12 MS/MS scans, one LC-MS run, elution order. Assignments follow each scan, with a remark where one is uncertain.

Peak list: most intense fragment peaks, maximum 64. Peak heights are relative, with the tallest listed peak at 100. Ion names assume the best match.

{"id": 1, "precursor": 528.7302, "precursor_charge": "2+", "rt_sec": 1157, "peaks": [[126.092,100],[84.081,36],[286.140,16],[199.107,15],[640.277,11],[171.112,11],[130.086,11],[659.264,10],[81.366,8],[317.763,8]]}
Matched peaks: {"immonium K(ac)-NH3": 126.092, "immonium K-NH3": 84.081, "b2": 286.140, "y5": 640.277, "y1-NH3": 130.086}
Matches:
1) DK[Acetyl]MC[Carbamidomethyl]SM[Oxidation]VK (confidence 0.75)
2) DK[Acetyl]M[Oxidation]C[Carbamidomethyl]SMVK (confidence 0.10)

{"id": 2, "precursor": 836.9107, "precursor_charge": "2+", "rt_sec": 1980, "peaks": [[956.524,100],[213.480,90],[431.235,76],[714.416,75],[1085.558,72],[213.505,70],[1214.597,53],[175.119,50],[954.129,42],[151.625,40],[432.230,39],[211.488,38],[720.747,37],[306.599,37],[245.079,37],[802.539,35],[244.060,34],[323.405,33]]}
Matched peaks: {"y8": 956.524, "y3": 431.235, "y5": 714.416, "y9": 1085.558, "y10": 1214.597, "y1": 175.119}
Matches:
1) LTEDEEGNAK[Acetyl]LQQR (confidence 0.90)

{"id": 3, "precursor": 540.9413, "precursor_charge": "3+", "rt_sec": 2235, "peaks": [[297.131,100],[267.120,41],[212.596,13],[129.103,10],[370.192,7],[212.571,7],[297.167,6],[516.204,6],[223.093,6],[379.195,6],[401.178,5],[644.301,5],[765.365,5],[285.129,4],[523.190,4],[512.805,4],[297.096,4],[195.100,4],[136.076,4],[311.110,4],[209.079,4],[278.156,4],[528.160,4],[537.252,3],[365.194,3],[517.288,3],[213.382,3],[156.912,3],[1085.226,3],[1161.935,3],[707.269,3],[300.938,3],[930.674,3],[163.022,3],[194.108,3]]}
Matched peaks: {"y1-H2O": 129.103, "b6-H2O 2+": 370.192, "b4": 516.204, "b6 2+": 379.195, "b3": 401.178, "b5": 644.301, "y6": 765.365, "y2": 278.156, "y4": 537.252}
Matches:
1) REDDKLVVEC[Carbamidomethyl]VMK (confidence 0.90)

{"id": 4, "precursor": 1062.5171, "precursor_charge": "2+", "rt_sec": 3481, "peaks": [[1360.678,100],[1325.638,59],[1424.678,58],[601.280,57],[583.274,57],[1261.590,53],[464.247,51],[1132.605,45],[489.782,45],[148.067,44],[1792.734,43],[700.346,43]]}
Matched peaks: {"y12-CH4SO": 1360.678, "y11": 1325.638, "y12": 1424.678, "b5": 601.280, "b5-H2O": 583.274, "y4": 464.247, "b6": 700.346}
Matches:
1) EDDKLVVEC[Carbamidomethyl]VM[Oxidation]K[Acetyl]GVTSTR (confidence 0.60)

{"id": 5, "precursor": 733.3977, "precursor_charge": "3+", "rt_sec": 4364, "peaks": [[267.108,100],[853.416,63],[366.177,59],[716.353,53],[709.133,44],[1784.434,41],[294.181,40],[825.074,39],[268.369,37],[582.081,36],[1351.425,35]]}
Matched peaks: {"b2": 267.108, "y6": 853.416, "b3": 366.177, "y2": 294.181}
Matches:
1) HEVININLK[Acetyl]NKPEWFFK (confidence 0.55)
2) HEVININLKNK[Acetyl]PEWFFK (confidence 0.35)

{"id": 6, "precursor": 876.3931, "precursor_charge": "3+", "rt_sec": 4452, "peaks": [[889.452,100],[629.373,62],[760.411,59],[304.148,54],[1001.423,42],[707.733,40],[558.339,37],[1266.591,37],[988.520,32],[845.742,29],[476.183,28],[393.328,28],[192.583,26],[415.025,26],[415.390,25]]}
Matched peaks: {"y7": 889.452, "y5": 629.373, "y6": 760.411, "b9": 1001.423, "y4": 558.339, "y10": 1266.591, "y8": 988.520, "int. C[Carbamidomethyl]SID": 476.183}
Matches:
1) LRGDDEEGEC[Carbamidomethyl]SIDYVEMAVNK[Acetyl]R (confidence 0.90)

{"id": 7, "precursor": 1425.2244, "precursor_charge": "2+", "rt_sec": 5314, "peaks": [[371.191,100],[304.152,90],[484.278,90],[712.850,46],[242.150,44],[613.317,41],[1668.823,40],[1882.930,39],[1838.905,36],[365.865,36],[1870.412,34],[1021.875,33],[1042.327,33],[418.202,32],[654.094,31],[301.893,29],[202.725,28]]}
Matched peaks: {"b3": 371.191, "b4": 484.278, "b2": 242.150, "y13": 1668.823, "y15": 1882.930, "y3": 418.202}
Matches:
1) IQEIIEQLDVTTSEYEKEK[Acetyl]LNER (confidence 0.50)
2) IQEIIEQLDVTTSEYEK[Acetyl]EKLNER (confidence 0.40)

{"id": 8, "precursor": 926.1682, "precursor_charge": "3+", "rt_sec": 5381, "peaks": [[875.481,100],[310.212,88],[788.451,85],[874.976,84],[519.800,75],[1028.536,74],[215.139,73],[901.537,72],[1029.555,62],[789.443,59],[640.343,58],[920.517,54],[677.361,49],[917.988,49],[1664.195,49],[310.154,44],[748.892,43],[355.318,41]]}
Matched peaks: {"y17 2+ isotope": 875.481, "b3-H2O": 310.212, "y7": 788.451, "y17 2+": 874.976, "y9 2+": 519.800, "b9": 1028.536, "b2": 215.139, "y8": 901.537, "y20 2+": 1029.555, "y15-NH3 2+": 789.443, "y12 2+": 677.361}
Matches:
1) LTLYDIAHTPGVAADLSHIETKAAVK[Acetyl] (confidence 0.45)
2) LTLYDIAHTPGVAADLSHIETK[Acetyl]AAVK (confidence 0.40)

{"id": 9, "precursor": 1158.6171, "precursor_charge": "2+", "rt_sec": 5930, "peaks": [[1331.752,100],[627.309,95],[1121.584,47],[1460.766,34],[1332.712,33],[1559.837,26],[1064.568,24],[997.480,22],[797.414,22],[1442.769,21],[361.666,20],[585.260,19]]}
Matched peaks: {"y5": 627.309, "y10": 1121.584, "y13": 1460.766, "y14": 1559.837, "y9": 1064.568, "y6": 797.414, "y13-H2O": 1442.769}
Matches:
1) MGLVDQLVEPLGPGLK[Acetyl]PPEER (confidence 0.90)

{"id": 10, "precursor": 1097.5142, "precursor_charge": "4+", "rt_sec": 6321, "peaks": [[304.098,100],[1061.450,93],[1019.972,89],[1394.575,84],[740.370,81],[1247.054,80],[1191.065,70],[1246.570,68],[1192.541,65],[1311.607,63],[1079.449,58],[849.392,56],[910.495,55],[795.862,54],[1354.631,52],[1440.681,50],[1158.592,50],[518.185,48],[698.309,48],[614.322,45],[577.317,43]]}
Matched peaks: {"b9-H2O": 1061.450, "b12": 1394.575, "y6": 740.370, "y19 2+": 1191.065, "y20-NH3 2+": 1246.570, "b10": 1192.541, "b9": 1079.449, "b7": 849.392, "y7": 910.495, "b14-H2O 2+": 795.862, "y22 2+": 1354.631, "y24 2+": 1440.681, "y9": 1158.592, "int. SDWE": 518.185, "y5": 577.317}
Matches:
1) EALKDEYDDLSDLTAAQQETLSDWESQFTFK[Acetyl]YHHVGK (confidence 0.90)

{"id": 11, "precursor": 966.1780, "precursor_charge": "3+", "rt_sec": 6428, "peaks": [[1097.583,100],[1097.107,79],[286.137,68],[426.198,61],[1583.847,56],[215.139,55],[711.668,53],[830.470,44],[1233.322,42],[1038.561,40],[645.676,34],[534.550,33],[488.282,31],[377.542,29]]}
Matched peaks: {"b3": 286.137, "int. PEAQ": 426.198, "y15": 1583.847, "int. IT": 215.139, "y8": 830.470, "y10": 1038.561, "y4": 488.282}
Matches:
1) GVEITGFPEAQALGLEVFHAGTALK[Acetyl]NGK (confidence 0.60)

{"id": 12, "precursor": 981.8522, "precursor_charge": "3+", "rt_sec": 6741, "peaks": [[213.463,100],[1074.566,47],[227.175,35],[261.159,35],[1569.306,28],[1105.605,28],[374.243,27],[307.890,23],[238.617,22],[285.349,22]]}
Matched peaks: {"y10": 1074.566, "b2": 227.175, "y2": 261.159, "b3": 374.243}
Matches:
1) LLFIFLLGHDIDFGHMEAVNLLSSNK (confidence 0.60)

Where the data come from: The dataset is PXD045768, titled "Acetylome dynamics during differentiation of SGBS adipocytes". Species: Homo sapiens. Sample conditions: strain: SGBS; material: differentiating adipocytes (cells); treatment: adipogenic differentiation; extract: acetyl-lysine immunoaffinity enriched peptides. The sample was digested using trypsin. What were the spectra measured on? Q Exactive HF.